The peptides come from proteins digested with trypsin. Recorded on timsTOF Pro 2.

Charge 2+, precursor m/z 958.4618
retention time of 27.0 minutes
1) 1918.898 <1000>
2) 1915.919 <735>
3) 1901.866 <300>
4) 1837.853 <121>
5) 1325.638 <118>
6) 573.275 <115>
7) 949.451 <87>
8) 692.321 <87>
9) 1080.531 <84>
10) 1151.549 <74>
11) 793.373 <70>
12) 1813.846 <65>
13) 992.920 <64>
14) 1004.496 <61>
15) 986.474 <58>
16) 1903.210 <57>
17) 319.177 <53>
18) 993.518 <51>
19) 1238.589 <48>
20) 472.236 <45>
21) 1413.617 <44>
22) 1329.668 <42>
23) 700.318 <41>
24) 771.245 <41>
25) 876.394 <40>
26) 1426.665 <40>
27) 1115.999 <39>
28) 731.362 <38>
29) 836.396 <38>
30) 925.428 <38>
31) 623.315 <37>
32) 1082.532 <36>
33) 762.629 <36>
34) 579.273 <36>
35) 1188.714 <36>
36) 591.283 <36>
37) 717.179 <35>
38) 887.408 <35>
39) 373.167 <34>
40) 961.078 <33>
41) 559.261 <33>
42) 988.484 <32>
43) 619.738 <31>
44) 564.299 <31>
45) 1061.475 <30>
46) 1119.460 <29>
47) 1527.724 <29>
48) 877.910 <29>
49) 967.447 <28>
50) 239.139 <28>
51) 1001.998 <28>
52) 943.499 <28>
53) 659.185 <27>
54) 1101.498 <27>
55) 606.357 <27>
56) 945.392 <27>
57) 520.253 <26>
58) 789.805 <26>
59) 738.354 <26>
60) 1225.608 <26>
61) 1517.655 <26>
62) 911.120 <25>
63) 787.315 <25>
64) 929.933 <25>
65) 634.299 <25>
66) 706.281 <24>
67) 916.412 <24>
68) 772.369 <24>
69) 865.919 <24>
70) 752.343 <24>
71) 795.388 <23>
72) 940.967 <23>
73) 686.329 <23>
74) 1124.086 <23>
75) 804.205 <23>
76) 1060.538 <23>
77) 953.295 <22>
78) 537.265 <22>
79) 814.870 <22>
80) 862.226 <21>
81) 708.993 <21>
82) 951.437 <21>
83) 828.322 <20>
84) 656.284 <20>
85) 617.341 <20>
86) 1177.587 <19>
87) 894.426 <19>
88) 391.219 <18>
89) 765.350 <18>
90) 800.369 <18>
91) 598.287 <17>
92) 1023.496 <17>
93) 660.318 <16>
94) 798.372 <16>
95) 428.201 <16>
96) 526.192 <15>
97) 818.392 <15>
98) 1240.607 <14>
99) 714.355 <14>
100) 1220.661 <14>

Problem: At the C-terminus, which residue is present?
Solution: That is arginine (R).

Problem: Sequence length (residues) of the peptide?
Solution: 20 residues long.

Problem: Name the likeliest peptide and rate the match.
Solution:
* TSVTTTSSASVTTTSNASGR, 99%

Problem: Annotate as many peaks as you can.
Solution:
y3+	319.18
b5-H2O+	472.24
y6-H2O+	573.28
y6+	591.28
b7-H2O+	660.32
y7+	692.32
b8+	765.35
y8+	793.37
b9-H2O+	818.39
b9+	836.40
y9+	894.43
precursor-H2O++	949.45
b11-H2O+	1004.50
y11+	1080.53
y12+	1151.55
y13+	1238.59
b14+	1325.64
y15+	1426.67
y16+	1527.72
precursor+	1915.92

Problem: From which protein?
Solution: Keratin, type I cytoskeletal 13 (KRT13, P13646), residues 431 to 450.

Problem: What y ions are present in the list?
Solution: y3, y6, y7, y8, y9, y11, y12, y13, y15 and y16.

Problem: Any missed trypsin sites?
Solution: Zero.

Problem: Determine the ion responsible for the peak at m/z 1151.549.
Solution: Assignment for m/z 1151.549: y12+, i.e. the last 12 residues (ASVTTTSNASGR), charge 1+.